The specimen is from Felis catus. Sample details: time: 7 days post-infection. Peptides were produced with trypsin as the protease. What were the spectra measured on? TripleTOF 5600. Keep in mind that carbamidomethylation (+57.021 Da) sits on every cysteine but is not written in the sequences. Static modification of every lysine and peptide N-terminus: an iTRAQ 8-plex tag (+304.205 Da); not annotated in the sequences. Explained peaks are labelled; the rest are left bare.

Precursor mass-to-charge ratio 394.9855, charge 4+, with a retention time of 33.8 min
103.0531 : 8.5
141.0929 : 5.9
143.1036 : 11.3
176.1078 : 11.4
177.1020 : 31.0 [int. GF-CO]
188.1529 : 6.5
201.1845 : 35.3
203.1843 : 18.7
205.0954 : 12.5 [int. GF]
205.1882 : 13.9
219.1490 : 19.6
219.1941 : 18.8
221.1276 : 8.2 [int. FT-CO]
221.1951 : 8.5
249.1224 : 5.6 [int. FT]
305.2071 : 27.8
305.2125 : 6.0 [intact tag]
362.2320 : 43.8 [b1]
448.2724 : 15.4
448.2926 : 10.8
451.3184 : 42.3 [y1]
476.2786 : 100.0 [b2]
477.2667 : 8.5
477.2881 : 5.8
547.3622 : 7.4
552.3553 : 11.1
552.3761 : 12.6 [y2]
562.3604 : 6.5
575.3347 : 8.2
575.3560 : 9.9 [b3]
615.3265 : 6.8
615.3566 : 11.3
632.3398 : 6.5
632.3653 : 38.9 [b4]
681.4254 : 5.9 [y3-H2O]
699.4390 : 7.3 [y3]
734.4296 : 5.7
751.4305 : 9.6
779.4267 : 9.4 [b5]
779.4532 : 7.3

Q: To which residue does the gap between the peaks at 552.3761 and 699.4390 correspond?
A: Between the peaks lies a gap of 147.0629, matching phenylalanine (F), for which the residue mass is 147.0684.

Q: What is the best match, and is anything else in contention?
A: GNVGFVFTK
Confidence in the match: very strong

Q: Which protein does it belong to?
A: Large ribosomal subunit protein uL10 (A0ABI7XSX9), residues 55 to 63; the same sequence is also encoded elsewhere (other genes: 1).

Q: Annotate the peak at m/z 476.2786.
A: m/z 476.2786 is identified as b2, representing the first 2 residues (GN), charge 1+.

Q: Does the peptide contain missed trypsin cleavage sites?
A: Count: 0.

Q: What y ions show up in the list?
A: y1, y2 and y3.